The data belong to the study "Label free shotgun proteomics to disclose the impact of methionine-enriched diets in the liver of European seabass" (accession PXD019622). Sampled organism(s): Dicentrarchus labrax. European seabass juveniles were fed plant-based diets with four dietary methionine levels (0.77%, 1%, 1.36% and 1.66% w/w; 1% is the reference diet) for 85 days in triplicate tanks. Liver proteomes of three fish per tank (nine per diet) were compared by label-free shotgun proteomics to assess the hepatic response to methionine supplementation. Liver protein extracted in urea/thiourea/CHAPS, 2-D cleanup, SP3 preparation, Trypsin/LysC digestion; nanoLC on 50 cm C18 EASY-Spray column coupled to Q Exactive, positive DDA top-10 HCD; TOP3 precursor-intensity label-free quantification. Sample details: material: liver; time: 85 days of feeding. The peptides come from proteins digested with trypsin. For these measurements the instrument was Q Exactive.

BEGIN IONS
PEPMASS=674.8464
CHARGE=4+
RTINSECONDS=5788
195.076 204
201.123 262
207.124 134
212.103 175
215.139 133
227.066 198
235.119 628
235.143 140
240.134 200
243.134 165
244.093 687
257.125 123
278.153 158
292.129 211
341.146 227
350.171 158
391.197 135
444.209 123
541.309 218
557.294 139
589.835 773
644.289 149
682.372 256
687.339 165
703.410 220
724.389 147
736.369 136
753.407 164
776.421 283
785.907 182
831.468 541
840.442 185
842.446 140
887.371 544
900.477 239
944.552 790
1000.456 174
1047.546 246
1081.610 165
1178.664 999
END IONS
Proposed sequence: DQAEKEADLQQYVPHLQSNTILR
Reliability: fairly high, 90%
Error: -0.0 ppm; Explained intensity: 67%; Bonds covered: 8 of 22; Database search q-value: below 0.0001; From protein: Eukaryotic translation initiation factor 3 subunit A (EIF3A, A0A8C4EDK6); Residues: 416-438; Residues the ladder does not order: D1-Q2, A3-D8, Q10-V13, S18-R23
Assigned peaks:
703.410 y6
831.468 y7 +Q
944.552 y8 +L
1081.610 y9 +H
541.309 y9^2
1178.664 y10 +P
589.835 y10^2
244.093 b2 +DQ
887.371 b8
1000.456 b9 +L
776.421 y13-NH3^2
840.442 y14-NH3^2
227.066 b2-NH3
207.124 int. PH-CO
215.139 int. TI
235.119 int. PH
257.125 int. QQ
292.129 int. QY
391.197 int. QYV
444.209 int. KEAD